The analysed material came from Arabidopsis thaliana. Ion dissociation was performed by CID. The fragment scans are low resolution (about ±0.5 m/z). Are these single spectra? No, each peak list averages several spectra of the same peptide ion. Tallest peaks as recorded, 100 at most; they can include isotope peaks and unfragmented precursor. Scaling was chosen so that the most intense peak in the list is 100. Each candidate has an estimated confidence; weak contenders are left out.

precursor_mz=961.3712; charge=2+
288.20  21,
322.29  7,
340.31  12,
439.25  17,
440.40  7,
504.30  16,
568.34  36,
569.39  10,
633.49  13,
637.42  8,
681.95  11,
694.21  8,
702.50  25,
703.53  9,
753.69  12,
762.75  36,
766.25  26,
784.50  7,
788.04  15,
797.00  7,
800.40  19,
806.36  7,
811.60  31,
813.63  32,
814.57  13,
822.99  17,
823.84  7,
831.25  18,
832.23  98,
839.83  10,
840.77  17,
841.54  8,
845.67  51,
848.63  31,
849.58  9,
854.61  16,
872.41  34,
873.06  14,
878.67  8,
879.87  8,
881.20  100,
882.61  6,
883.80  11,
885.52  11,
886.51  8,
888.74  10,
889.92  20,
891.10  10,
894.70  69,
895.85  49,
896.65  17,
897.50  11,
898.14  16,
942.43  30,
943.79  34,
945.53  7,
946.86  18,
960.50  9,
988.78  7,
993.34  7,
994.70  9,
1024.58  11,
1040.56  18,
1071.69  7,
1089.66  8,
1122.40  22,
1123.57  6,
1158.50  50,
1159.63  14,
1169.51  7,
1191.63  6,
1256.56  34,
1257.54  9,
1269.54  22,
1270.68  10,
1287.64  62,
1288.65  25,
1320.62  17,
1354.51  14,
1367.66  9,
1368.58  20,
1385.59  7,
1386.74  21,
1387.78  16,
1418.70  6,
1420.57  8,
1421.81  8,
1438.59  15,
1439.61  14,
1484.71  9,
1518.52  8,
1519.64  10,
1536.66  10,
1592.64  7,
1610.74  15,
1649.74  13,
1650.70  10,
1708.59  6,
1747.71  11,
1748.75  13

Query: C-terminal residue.
Lysine, written K.

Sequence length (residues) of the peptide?
15 residues.

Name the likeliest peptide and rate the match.
1. [Dimethyl]-SSHVES[Phospho]EEES[Phospho]ESELK[Dimethyl] (high, 95%)
2. [Dimethyl]-SSHVES[Phospho]EEESES[Phospho]ELK[Dimethyl] (very low, 5%)
The doubt is over which residue is modified.

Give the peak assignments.
m/z 568.34: b5
m/z 1256.56: y10-H3PO4
m/z 811.60: y13-H3PO4++
m/z 766.25: b7-H3PO4
m/z 702.50: y6-H3PO4
m/z 1122.40: b9
m/z 288.20: y2
m/z 800.40: y6
m/z 831.25: y7-H3PO4
m/z 439.25: b4
m/z 1320.62: b11-H3PO4
m/z 504.30: y4
m/z 1354.51: y10
m/z 1748.75: b14 isotope
m/z 633.49: y5
m/z 1649.74: b14-H3PO4
m/z 340.31: b3
m/z 1747.71: b14
m/z 1024.58: b9-H3PO4
m/z 1650.70: b14-H3PO4 isotope
m/z 569.39: b5 isotope
m/z 1536.66: b13-H3PO4
m/z 703.53: y6-H3PO4 isotope
m/z 1484.71: y12-H3PO4
m/z 1257.54: y10-H3PO4 isotope
m/z 1089.66: y9-H3PO4
m/z 637.42: b6-H3PO4
m/z 440.40: b4 isotope
m/z 993.34: b8
m/z 1385.59: y11-H3PO4
m/z 322.29: b3-H2O
m/z 1169.51: y9-H2O
m/z 1708.59: y14-H3PO4
m/z 1123.57: b9 isotope
m/z 1191.63: b10-H3PO4

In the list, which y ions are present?
y2, y4, y5, y6 and y10.

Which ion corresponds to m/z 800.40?
m/z 800.40, ion y6, the last 6 residues (SESELK), charge 1+.

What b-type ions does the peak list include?
b3, b4, b5, b8, b9 and b14.